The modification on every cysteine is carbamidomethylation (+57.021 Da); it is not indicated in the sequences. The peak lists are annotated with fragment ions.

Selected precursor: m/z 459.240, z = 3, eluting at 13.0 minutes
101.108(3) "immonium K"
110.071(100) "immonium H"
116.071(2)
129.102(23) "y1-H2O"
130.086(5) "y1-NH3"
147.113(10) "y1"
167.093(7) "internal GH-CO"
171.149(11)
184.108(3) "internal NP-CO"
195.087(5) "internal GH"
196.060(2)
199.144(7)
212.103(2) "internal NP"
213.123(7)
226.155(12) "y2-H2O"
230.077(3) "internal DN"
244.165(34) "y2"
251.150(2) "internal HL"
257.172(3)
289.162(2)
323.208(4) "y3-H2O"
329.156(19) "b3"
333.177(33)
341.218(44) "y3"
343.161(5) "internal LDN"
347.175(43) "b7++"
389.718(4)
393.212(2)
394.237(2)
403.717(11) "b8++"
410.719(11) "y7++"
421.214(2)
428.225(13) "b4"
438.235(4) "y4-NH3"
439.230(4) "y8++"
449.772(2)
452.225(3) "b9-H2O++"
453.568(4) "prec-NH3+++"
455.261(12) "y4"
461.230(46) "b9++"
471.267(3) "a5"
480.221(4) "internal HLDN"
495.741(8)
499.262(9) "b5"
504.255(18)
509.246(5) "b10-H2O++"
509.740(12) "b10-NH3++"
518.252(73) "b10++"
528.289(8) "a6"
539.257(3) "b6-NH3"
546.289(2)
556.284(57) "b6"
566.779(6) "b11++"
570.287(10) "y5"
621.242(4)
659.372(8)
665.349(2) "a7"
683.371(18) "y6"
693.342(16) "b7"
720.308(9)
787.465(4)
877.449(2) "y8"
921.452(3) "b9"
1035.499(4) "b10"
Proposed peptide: RGDVAGHLDNPPK, almost certain
Mods: none
Elemental formula: C58H94N20O19
Share of listed intensity explained: 83%
Bond coverage: 10 of 12
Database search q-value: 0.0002
Protein match: Elongation factor 1-alpha (tuf, O27132)
Protein positions: 291-303
Protein's organism: Methanothermobacter thermautotrophicus
Neutral mass: 1374.698 Da

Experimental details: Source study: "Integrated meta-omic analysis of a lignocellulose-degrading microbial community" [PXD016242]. Conditions of this sample: organism: SEM1b microbial consortium (Ruminiclostridium thermocellum, Coprothermobacter proteolyticus, Methanothermobacter thermautotrophicus and others); material: cells from culture; medium: spruce cellulose medium; time: 23 h. Digestion enzyme: trypsin. Instrument and fragmentation method: Q Exactive, HCD.